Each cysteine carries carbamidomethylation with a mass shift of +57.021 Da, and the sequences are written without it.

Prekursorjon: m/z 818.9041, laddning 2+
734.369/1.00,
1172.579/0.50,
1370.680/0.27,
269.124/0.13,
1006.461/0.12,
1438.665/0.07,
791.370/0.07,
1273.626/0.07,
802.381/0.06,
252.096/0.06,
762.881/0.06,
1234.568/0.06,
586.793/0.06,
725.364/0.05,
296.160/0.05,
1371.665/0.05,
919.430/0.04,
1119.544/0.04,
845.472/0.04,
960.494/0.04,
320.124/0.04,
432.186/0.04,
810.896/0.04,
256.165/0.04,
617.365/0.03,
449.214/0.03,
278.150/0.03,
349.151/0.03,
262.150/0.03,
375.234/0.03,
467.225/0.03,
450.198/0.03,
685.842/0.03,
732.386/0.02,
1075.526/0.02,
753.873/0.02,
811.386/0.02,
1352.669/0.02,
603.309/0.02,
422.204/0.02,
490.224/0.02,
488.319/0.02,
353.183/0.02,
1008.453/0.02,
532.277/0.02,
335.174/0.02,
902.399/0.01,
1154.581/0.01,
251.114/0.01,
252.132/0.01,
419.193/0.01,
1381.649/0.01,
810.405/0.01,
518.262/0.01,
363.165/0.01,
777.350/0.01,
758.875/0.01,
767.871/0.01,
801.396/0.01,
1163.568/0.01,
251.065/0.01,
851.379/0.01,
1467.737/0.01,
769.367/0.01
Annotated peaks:
- y4, 490.224
- y5, 603.309
- y7, 791.370
- y8, 919.430
- y9, 1006.461
- y10, 1119.544
- y11, 1234.568
- y12, 1381.649
- y13, 1438.665
- y14^2+, 769.367
- b3, 256.165
- b5, 518.262
- y8-17, 902.399
Rank 1: VVGFDLSQGMLDEAR (probable, 90%)
PTMs: none | Monoisotopic mass: 1635.7927 Da | Share of listed intensity explained: 14% | Backbone bonds with an ion: 10 of 14 | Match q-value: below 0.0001 | Protein: Methyltransferase domain-containing protein (MXAN_6881, Q1CX77) | Taxon: Myxococcus xanthus | Precursor neutral mass: 1635.794 Da | Order not fixed by the main ion series: G9-M10, D12-R15
Likely also present: NGPPTPDDLDELLSR (2+), giving y2 262.150, b3 269.124, y3 375.234, b5 467.225, y4 488.319, y5 617.365, y6 732.386, y7 845.472, y8 960.494, y9 1075.526, y10 1172.579, y11 1273.626, y12 1370.680, y13 1467.737

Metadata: The biological material was derived from Myxococcus xanthus DK 1622. Sample conditions: strain: DK1622 background; material: cells. The digesting enzyme was trypsin. Mass spectrometer: Orbitrap Exploris 480. Fragmentation method: HCD.